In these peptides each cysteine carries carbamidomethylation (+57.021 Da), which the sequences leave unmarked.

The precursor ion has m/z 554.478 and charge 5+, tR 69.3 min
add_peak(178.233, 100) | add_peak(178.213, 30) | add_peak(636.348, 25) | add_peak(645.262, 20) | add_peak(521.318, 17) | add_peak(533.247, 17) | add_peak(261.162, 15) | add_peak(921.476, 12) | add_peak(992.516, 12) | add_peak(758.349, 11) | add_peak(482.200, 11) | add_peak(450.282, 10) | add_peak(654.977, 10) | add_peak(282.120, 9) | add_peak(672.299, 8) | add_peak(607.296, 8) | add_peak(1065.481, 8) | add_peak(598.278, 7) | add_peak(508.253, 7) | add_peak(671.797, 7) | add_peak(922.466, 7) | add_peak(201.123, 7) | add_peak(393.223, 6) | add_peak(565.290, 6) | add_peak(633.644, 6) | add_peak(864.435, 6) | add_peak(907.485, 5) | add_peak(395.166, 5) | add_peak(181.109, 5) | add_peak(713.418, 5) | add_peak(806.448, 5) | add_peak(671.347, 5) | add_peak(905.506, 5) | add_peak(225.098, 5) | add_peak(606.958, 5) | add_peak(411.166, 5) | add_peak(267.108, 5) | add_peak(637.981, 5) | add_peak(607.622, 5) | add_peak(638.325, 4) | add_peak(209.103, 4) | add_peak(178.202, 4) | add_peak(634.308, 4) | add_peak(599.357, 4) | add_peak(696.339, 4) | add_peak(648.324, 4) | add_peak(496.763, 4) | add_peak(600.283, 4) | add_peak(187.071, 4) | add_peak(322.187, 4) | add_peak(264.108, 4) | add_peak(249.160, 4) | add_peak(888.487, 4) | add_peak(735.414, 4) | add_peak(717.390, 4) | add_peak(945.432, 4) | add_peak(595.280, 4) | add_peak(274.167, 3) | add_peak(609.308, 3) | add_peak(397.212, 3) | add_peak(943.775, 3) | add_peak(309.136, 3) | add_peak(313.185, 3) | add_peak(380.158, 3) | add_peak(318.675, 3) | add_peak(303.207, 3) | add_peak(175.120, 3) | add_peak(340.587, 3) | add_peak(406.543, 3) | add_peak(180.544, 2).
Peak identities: y5 at 636.35 | b6 at 645.26 | y4 at 521.32 | y4(2+) at 261.16 | y8 at 921.48 | y9 at 992.52 | b7 at 758.35 | b5 at 482.20 | y3 at 450.28 | b18(3+) at 654.98 | b3 at 282.12 | b12(2+) iso1 at 672.30 | b11(2+) at 598.28 | b12(2+) at 671.80 | internal LAHA at 393.22 | y10(2+) at 565.29 | internal GHEA at 395.17 | y7 at 806.45 | b4 at 411.17 | y17(3+) at 637.98 | y9(2+) at 496.76 | internal LAH at 322.19 | b3-H2O at 264.11 | y6 at 735.41 | y5(2+) at 318.68
First choice: SGHEAYIVSHNM[Oxidation]LLAHADAVDAFRK
Est. probability: 99%
Close rivals: none close
Modifications: oxidation on M12 | Calculated mass: 2767.3500 Da | Share of listed intensity explained: 40% | Backbone bonds with an ion: 16 of 24 | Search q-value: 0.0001 | Precursor neutral mass: 2767.354 Da

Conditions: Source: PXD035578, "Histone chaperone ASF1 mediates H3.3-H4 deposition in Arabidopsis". Sample origin: Arabidopsis thaliana. The sample: strain: Col-0; method: IP-MS, 140 min gradient, Orbitrap. Proteins were proteolysed with trypsin. The spectra were recorded with HCD fragmentation.